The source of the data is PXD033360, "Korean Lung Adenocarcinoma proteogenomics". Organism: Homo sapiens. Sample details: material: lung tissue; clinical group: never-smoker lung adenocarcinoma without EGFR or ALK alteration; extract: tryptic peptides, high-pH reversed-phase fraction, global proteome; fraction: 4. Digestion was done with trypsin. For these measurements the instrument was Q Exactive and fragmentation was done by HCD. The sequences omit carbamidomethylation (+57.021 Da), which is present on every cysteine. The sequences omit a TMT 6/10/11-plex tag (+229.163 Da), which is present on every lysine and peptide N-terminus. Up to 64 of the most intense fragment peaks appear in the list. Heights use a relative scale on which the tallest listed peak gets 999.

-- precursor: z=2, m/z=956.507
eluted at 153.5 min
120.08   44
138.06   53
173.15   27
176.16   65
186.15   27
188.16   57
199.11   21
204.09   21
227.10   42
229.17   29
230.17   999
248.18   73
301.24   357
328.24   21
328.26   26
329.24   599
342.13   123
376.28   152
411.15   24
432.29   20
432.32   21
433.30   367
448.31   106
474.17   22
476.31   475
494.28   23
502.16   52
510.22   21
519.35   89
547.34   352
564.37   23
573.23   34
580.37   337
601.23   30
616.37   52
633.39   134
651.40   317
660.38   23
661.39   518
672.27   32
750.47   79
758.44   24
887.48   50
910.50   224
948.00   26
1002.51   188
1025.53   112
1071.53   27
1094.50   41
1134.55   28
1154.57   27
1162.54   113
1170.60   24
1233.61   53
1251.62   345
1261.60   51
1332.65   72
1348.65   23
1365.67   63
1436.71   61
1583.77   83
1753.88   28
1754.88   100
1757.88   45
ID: VFANPEDCVAFGK
Confidence in the match: 0.99
Modified residues: only the fixed ones
Formula: C81[13C]8H136N18[15N]2O24S
Explained intensity: 88%
Bonds covered: 12 of 12
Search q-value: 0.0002
Protein: Microsomal glutathione S-transferase 1 (MGST1, P10620)
Position in protein: 43-55
Precursor neutral mass: 1910.999 Da
Residues the ladder does not order: none
Peak labels: y1 +K at 376.28; y2 +G at 433.30; y3 +F at 580.37; y4 +A at 651.40; y5 +V at 750.47; y6 +C at 910.50; y7 +D at 1025.53; y8 +E at 1154.57; y9 +P at 1251.62; y10 +N at 1365.67; y11 +A at 1436.71; y12 +F at 1583.77; b1 +V at 329.24; b2 +F at 476.31; b3 +A at 547.34; b4 +N at 661.39; b5 +P at 758.44; b6 +E at 887.48; b7 +D at 1002.51; b8 +C at 1162.54; b9 +V at 1261.60; b10 +A at 1332.65; y4-H2O at 633.39; y9-H2O at 1233.61; y10-NH3 at 1348.65; a1 at 301.24; a2 at 448.31; a3 at 519.35; a8 at 1134.55; parent-NH3^2+ at 948.00; internal PE-CO at 199.11; internal PE at 227.10; internal PED at 342.13; internal PEDC at 502.16; internal PEDCV at 601.23; internal PEDCVA at 672.27; F immonium at 120.08; whole tag at 230.17